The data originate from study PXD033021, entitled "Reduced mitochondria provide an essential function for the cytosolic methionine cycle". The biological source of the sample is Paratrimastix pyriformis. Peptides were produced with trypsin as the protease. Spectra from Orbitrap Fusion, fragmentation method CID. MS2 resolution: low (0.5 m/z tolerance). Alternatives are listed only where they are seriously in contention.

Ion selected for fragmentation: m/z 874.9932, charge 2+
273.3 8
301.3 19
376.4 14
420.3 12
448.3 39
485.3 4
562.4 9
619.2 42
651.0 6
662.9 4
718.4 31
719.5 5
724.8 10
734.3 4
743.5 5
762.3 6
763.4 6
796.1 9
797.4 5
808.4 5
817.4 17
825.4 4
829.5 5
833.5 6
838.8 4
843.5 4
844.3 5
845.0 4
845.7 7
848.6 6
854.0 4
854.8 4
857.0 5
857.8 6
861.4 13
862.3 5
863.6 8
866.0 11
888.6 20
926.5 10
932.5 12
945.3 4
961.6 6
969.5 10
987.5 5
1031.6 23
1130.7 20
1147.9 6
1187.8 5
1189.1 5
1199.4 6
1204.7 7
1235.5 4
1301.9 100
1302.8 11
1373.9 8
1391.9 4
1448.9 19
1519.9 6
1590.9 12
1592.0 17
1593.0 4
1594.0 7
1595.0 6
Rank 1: (tmt)-AFPGC(cam)VAVVGGEK(tmt) (0.99)
Modifications: a TMT 6/10/11-plex tag on the N-terminus, carbamidomethylation on C5 and a TMT 6/10/11-plex tag on K13 | Theoretical neutral mass: 1747.9697 Da | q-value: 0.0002 | Protein match: Beta-lactamase (PAPYR_4976, A0ABQ8UL67) | Location: 37-49 | Residues the ladder does not order: G4-C5, G11-E12
Annotated peaks:
m/z 273.3: a1
m/z 301.3: b1
m/z 376.4: y1
m/z 420.3: a2
m/z 448.3: b2
m/z 562.4: y3
m/z 619.2: y4
m/z 718.4: y5
m/z 719.5: y5 M+1
m/z 724.8: y12²⁺
m/z 762.3: b5
m/z 817.4: y6
m/z 833.5: a6
m/z 843.5: b6-H2O
m/z 861.4: b6
m/z 862.3: b6 M+1
m/z 866.0: p-H2O²⁺
m/z 888.6: y7
m/z 932.5: b7
m/z 987.5: y8
m/z 1031.6: b8
m/z 1130.7: b9
m/z 1204.7: y10
m/z 1301.9: y11
m/z 1302.8: y11 M+1
m/z 1373.9: b12
m/z 1448.9: y12